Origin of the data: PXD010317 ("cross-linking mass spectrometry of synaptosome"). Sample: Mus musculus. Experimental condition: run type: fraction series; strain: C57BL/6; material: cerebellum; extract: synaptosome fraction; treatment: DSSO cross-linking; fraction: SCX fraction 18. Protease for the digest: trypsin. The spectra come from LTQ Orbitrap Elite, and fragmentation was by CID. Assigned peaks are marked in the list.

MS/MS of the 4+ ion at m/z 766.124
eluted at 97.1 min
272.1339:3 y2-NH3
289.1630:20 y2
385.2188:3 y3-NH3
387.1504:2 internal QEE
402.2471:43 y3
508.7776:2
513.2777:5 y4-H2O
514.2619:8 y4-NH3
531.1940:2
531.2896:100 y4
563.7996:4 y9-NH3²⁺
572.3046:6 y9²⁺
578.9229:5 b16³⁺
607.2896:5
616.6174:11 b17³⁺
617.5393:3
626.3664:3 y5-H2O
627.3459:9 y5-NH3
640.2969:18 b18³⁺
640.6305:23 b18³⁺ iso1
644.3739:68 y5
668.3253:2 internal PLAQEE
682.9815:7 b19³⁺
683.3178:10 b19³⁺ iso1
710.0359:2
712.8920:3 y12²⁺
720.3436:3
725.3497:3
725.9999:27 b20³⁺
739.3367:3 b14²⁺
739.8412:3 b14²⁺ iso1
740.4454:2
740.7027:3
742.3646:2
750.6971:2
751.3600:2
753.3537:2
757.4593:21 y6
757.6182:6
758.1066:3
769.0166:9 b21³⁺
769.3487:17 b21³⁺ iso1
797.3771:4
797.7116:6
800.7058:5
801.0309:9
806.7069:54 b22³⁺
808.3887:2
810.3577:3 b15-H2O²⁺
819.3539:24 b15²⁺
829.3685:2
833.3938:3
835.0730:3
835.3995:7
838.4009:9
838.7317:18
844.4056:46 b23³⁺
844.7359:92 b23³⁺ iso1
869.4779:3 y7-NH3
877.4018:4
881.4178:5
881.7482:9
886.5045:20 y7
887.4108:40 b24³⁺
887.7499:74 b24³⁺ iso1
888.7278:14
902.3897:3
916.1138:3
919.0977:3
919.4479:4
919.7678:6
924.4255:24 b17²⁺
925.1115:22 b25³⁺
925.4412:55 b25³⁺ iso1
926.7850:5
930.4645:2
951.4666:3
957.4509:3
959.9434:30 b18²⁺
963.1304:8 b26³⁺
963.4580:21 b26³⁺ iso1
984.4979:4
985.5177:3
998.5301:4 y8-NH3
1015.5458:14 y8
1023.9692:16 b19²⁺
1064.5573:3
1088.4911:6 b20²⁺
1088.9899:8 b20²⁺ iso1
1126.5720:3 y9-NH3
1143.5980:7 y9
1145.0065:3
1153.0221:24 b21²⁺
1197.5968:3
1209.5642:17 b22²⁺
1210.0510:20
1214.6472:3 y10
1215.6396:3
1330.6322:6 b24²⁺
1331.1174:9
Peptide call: SVVNSPHHSTQSDTC[+57.0215]PLAQEEILEINR
Assignment confidence: 99%
Other possibilities: none
Modified residues: carbamidomethylation on C15 | Chemical formula: C127H205N39O47S | Monoisotopic mass: 3060.4571 Da | Bonds covered: 13 of 26 | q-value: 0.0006 | Neutral mass: 3060.467 Da | Order not shown by the fragments: S1-T14